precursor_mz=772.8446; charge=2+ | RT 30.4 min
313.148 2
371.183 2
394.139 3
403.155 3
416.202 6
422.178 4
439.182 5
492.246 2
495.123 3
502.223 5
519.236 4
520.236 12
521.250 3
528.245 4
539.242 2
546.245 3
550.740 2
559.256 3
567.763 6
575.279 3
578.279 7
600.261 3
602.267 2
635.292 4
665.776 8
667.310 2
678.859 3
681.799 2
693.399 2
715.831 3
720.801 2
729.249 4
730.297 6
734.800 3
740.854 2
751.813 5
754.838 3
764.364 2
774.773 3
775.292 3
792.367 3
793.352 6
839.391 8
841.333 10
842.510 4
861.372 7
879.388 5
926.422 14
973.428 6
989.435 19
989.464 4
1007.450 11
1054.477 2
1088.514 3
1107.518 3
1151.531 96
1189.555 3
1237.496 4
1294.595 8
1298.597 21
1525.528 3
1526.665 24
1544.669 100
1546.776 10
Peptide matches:
1) DMFPQSGFGHEHR [good, 90%]
Modifications: none
Explained peaks: 313.148 = int. PQS | 394.139 = b(3) | 519.236 = y(9)-NH3^2+ | 567.763 = y(10)-NH3^2+ | 578.279 = y(4) | 635.292 = y(5) | 764.364 = y(6)-H2O | 839.391 = y(7) | 926.422 = y(8) | 1054.477 = y(9) | 1151.531 = y(10) | 1298.597 = y(11) | 1544.669 = precursor

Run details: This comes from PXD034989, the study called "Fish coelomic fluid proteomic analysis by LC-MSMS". Proteolytic enzyme: trypsin. The data come from timsTOF Pro.